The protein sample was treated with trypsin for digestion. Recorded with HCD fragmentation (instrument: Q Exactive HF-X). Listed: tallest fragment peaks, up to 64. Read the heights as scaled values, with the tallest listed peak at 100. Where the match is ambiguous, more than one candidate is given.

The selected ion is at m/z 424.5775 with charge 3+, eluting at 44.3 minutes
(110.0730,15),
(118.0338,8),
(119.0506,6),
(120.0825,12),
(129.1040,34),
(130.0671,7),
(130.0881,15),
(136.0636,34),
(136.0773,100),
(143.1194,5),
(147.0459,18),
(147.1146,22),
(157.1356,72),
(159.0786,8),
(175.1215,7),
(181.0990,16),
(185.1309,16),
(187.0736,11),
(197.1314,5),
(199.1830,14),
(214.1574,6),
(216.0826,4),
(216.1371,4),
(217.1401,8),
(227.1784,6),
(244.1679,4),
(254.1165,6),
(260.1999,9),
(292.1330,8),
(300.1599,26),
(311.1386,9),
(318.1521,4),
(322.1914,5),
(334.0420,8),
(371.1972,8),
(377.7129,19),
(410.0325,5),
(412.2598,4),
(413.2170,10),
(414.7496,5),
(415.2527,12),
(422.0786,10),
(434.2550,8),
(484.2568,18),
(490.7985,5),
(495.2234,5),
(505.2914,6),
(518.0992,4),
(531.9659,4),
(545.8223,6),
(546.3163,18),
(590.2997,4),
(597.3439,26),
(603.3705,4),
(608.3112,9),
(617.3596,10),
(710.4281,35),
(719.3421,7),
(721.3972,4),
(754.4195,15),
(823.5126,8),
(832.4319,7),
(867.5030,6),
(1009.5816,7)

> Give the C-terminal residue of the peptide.
Lysine (K).

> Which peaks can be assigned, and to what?
110.0730 [imm. H], 129.1040 [y1-18], 130.0881 [y1-17], 136.0773 [imm. Y], 147.1146 [y1], 260.1999 [y2], 292.1330 [b2], 377.7129 [y6(2+)], 434.2550 [y7(2+)], 490.7985 [y8(2+)], 495.2234 [IHDE internal], 545.8223 [y9-18(2+)], 546.3163 [y9-17(2+)], 617.3596 [y5], 754.4195 [y6], 867.5030 [y7]

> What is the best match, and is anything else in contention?
#1 YQIIHDELLK - 0.99

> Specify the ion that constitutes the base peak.
Peak at m/z 136.0773, assigned imm. Y: the immonium ion of tyrosine.